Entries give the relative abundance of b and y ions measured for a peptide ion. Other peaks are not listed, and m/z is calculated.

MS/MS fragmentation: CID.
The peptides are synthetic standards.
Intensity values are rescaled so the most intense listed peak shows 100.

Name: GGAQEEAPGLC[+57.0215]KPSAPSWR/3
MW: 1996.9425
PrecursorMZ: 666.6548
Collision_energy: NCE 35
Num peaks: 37
186.087 1 b3
273.145 1 y4++
314.146 9 b4
352.180 1 y6++
361.198 1 y2
400.706 6 y7++
443.188 10 b5
448.230 3 y3
464.754 10 y8++
544.769 21 y9++
572.231 12 b6
601.311 8 y10++
629.822 12 y11++
643.268 32 b7
648.306 19 b13++
678.348 77 y12++
691.822 1 b14++
703.352 3 y6
713.867 68 y13++
727.341 3 b15++
740.321 3 b8
778.388 87 y14++
797.342 4 b9
800.405 30 y7
819.383 1 b17++
842.909 100 y15++
906.939 8 y16++
910.427 6 b10
912.423 2 b18++
928.500 2 y8
970.968 1 y18++
1070.457 5 b11
1088.531 2 y9
1198.552 1 b12
1201.615 1 y10
1295.605 1 b13
1453.674 1 b15

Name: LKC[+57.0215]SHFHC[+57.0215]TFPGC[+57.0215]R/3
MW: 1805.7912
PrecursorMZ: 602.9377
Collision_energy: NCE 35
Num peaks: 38
175.119 1 y1
242.186 6 b2
245.116 1 y4++
245.128 1 b4++
318.650 1 y5++
335.150 1 y2
369.174 1 y6++
387.192 1 b6++
392.171 2 y3
402.217 4 b3
449.189 3 y7++
455.721 11 b7++
489.224 27 y4
489.249 27 b4
517.718 8 y8++
535.737 13 b8++
586.260 12 b9++
591.253 11 y9++
626.308 3 b5
636.292 8 y5
659.782 16 y10++
659.795 16 b10++
703.298 13 y11++
708.321 2 b11++
736.832 1 b12++
737.340 10 y6
773.376 4 b6
783.313 100 y12++
816.847 2 b13++
847.361 3 y13++
897.371 10 y7
910.435 3 b7
1034.429 3 y8
1070.466 1 b8
1171.514 1 b9
1181.498 1 y9
1318.557 1 y10
1318.582 1 b10

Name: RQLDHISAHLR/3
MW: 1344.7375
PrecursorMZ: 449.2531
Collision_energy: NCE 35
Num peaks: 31
143.087 1 b2++
175.119 5 y1
213.135 2 y3++
248.653 2 y4++
257.143 1 b4++
285.167 1 b2
288.203 3 y2
292.169 3 y5++
325.672 59 b5++
348.711 15 y6++
382.214 24 b6++
398.251 2 b3
417.241 35 y7++
425.262 16 y3
425.730 16 b7++
461.249 1 b8++
474.754 1 y8++
496.299 14 y4
513.278 24 b4
529.778 4 b9++
531.296 1 y9++
583.331 100 y5
586.320 4 b10++
595.325 2 y10++
650.337 51 b5
696.415 12 y6
763.421 1 b6
833.474 1 y7
850.453 1 b7
921.490 1 b8
1061.585 1 y9

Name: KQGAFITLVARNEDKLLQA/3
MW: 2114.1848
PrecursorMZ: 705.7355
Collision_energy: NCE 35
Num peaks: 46
218.114 3 y2
257.161 2 b2
314.182 1 b3
323.190 1 b6++
331.198 3 y3
344.205 1 y6++
373.713 2 b7++
385.219 1 b4
430.255 1 b8++
444.282 2 y4
465.748 1 y8++
479.790 2 b9++
515.308 2 b10++
532.288 1 b5
572.377 9 y5
579.317 1 y10++
593.359 4 b11++
628.852 3 y11++
645.372 2 b6
650.380 2 b12++
685.394 3 y12++
687.404 13 y6
714.902 3 b13++
735.917 7 y13++
746.420 2 b7
772.415 29 b14++
792.459 7 y14++
816.446 1 y7
836.462 12 b15++
859.504 2 b8
865.994 9 y15++
893.005 21 b16++
930.023 64 y17++
930.489 64 y8
949.547 56 b17++
958.572 3 b9
994.052 100 y18++
1029.609 1 b10
1086.590 1 y9
1157.627 1 y10
1185.710 1 b11
1256.696 1 y11
1299.753 1 b12
1369.780 1 y12
1470.828 1 y13
1543.823 1 b14

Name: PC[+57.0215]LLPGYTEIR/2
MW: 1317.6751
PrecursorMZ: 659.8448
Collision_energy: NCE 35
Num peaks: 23
258.091 12 b2
288.203 3 y2
341.182 1 y5++
371.175 31 b3
417.246 1 y3
418.219 1 y7++
474.761 1 y8++
484.259 31 b4
518.293 2 y4
531.303 1 y9++
581.312 1 b5
611.318 2 y10++
638.333 2 b6
681.357 1 y5
738.378 3 y6
801.396 1 b7
835.431 100 y7
902.444 1 b8
948.515 16 y8
1031.487 3 b9
1061.599 14 y9
1144.571 1 b10
1221.630 1 y10

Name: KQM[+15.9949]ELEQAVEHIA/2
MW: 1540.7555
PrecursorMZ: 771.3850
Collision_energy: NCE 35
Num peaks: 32
257.161 1 b2
320.177 1 y6++
340.198 6 y3
384.206 1 y7++
388.186 7 b6++
404.196 1 b3
448.727 1 y8++
452.216 1 b7++
469.241 7 y4
487.734 1 b8++
505.269 1 y9++
533.239 1 b4
537.268 2 b9++
568.309 6 y5
601.790 2 b10++
639.346 5 y6
643.308 2 y11++
646.323 2 b5
670.319 100 b11++
707.338 8 y12++
726.861 97 b12++
775.365 1 b6
896.447 6 y8
903.424 3 b7
974.461 5 b8
1009.531 7 y9
1073.530 14 b9
1138.574 4 y10
1202.572 24 b10
1285.609 4 y11
1339.631 1 b11
1413.668 1 y12

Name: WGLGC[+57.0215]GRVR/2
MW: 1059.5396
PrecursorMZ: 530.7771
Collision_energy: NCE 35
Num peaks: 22
175.119 73 y1
244.108 78 b2
244.159 78 y4++
274.187 23 y2
324.174 5 y5++
352.685 37 y6++
357.192 44 b3
394.187 3 b7++
409.227 55 y7++
414.214 17 b4
430.288 12 y3
437.737 68 y8++
443.721 10 b8++
487.310 45 y4
574.244 8 b5
631.266 15 b6
647.341 15 y5
704.362 40 y6
787.367 51 b7
817.446 14 y7
874.468 25 y8
886.435 100 b8

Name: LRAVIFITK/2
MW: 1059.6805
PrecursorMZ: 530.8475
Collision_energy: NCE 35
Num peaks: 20
248.160 39 y2
270.192 5 b2
277.195 1 b5++
311.202 3 y5++
341.230 2 b3
350.729 5 b6++
361.245 10 y3
396.255 1 y7++
407.271 3 b7++
440.298 8 b4
457.795 20 b8++
474.305 4 y8++
508.313 25 y4
553.382 18 b5
621.397 6 y5
700.450 53 b6
720.465 4 y6
791.503 16 y7
813.535 100 b7
914.582 43 b8